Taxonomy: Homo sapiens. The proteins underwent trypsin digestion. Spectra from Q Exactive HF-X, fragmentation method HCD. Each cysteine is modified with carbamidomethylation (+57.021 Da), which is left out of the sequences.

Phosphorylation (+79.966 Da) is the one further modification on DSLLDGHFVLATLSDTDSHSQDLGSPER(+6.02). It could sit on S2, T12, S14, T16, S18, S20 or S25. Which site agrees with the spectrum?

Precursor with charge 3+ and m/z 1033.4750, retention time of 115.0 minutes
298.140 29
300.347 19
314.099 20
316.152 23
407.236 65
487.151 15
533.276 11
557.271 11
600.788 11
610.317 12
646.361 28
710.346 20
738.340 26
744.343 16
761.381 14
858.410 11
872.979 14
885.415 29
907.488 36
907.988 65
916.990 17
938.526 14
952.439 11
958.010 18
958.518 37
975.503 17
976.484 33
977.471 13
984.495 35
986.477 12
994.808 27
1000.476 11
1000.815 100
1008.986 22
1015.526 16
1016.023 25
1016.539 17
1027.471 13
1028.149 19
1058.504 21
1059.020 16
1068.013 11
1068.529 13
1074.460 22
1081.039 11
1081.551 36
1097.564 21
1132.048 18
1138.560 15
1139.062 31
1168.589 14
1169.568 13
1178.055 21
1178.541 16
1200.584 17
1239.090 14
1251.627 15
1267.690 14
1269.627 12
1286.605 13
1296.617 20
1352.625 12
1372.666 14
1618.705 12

The signal assigned to y6 at 744.343 and b22 2+ at 1178.055 is compatible with S25 and not with S20. Evidence: y6 at 744.343, y9 at 1074.460 and b22 2+ at 1178.055. Fits S25. Does not fit S18. The modification must be on S25, not on T16, to fit y6 at 744.343, y9 at 1074.460 and b22 2+ at 1178.055. With the modification at S25, the peptide reads DSLLDGHFVLATLSDTDSHSQDLGS(+79.97)PER(+6.02).

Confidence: 99%
Fragment assignments:
- 1000.815: precursor-H3PO4 3+
- 407.236: y3
- 984.495: b9
- 976.484: y9-H3PO4
- 885.415: b8
- 298.140: b3-H2O
- 646.361: y6-H3PO4
- 738.340: b7
- 316.152: b3
- 1074.460: y9
- 1008.986: y19-H3PO4 2+
- 1178.055: b22 2+
- 1058.504: y20-H3PO4 2+
- 1097.564: b10
- 710.346: a7
- 1132.048: y21-H3PO4 2+
- 1200.584: y11-H3PO4
- 744.343: y6
- 1251.627: b12-H2O
- 1168.589: b11
- 761.381: y7-H3PO4
- 1027.471: precursor-H2O 3+
- 1286.605: y24-H3PO4 2+
- 1618.705: y15-H3PO4
- 1269.627: b12
- 557.271: y10-H3PO4 2+
- 533.276: y5-H3PO4
- 952.439: y18-H3PO4 2+
- 600.788: y11-H3PO4 2+